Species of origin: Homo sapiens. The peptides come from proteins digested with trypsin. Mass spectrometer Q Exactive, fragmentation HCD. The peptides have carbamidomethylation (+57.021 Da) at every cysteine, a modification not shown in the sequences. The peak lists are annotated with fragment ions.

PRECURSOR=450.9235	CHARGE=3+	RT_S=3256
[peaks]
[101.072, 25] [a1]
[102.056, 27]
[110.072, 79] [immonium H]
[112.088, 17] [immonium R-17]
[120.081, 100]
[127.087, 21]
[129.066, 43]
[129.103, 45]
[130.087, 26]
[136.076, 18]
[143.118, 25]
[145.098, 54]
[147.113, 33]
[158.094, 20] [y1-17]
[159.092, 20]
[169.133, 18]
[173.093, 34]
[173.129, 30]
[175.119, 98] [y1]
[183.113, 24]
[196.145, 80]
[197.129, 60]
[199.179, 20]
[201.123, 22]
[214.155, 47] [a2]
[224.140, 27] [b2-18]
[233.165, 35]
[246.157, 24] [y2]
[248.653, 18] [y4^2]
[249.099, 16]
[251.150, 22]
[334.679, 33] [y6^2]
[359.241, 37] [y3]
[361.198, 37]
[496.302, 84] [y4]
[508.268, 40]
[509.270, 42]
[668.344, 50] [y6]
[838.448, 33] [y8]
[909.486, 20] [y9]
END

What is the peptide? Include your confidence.
QIVTAGLGDHLAR
Confidence: 0.99

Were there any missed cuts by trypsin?
Missed cleavages: none.

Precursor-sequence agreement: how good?
Using the theoretical m/z of 450.9211, one obtains an error of +5.3 ppm.